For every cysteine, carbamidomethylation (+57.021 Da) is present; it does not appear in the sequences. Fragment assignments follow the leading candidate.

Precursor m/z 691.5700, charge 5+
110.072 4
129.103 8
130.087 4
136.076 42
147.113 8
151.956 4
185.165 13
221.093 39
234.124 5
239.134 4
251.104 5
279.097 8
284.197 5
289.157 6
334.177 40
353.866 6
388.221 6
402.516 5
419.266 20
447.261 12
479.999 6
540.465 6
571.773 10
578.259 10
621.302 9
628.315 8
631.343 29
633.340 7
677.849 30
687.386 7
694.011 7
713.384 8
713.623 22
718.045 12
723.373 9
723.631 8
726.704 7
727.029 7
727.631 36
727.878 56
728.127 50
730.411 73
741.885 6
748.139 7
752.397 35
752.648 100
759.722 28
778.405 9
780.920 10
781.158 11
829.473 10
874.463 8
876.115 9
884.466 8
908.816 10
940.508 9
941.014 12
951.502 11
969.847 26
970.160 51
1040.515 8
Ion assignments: 730.411 y8; 136.076 immonium Y; 334.177 b3; 221.093 b2; 631.343 y7; 969.847 y29³⁺; 419.266 a4; 941.014 y19²⁺ iso1; 447.261 b4; 829.473 y9; 778.405 b15-H2O²⁺; 940.508 y19²⁺; 884.466 y25³⁺; 129.103 y1-H2O; 147.113 y1; 284.197 int GLL; 110.072 immonium H; 130.087 y1-NH3
Sequences that fit: {"YGLLVGGAASHRYDLGGLVMVKDNHVVAAGGVEK at M+1": 0.85, "none of these": 0.15}
Modifications: none; Formula: C153H246N44O45S; Theoretical neutral mass: 3451.8034 Da; Bond coverage: 10 of 33; Protein's organism: Homo sapiens

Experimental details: The sample was obtained from Homo sapiens. Proteolytic enzyme: trypsin. Fragmentation = HCD.